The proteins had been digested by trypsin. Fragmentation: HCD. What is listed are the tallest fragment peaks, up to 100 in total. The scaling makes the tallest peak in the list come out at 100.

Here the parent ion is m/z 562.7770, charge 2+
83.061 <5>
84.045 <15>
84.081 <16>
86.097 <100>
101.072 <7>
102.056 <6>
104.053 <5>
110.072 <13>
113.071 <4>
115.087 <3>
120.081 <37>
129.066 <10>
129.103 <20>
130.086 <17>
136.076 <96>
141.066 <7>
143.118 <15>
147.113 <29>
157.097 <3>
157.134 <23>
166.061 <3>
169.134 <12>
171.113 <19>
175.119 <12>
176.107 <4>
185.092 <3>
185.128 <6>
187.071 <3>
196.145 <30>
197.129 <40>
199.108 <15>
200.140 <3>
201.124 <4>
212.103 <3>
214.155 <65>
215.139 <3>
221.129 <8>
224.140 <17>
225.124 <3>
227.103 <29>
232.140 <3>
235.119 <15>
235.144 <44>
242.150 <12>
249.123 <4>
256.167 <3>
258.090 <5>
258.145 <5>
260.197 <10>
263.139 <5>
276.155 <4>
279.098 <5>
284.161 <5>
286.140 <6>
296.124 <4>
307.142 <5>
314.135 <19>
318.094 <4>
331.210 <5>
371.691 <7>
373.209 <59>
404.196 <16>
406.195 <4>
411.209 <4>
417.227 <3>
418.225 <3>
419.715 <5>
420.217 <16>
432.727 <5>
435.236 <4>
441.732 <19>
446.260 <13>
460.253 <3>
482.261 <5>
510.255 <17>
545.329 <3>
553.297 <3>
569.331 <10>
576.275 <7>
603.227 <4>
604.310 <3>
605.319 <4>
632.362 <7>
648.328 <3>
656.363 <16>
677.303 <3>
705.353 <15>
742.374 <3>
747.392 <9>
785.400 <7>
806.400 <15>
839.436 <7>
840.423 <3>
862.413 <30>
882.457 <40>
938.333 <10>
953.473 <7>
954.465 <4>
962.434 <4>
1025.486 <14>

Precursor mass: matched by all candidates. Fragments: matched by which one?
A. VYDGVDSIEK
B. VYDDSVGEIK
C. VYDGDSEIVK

The peptide is VYDDSVGEIK (B).

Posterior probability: 99%
Labelled peaks: immonium L/I (86.097), immonium Y (136.076), a2 (235.144), y8 (862.413), y1 (147.113), y1-H2O (129.103), y1-NH3 (130.086), immonium K-NH3 (84.081), immonium E-H2O (84.045), y9 (1025.486), y4 (446.260), y2 (260.197), y7 (747.392), y6 (632.362), int. VGE (286.140), immonium E (102.056), b2 (263.139), int. DDS (318.094), y5 (545.329)
Further peaks fit a co-eluting peptide: QLPESPVPEK, charge 2, m/z 562.31; its peaks: b2 (242.150), y2 (276.155), y3 (373.209), y5 (569.331), y6 (656.363), y7 (785.400), y8 (882.457)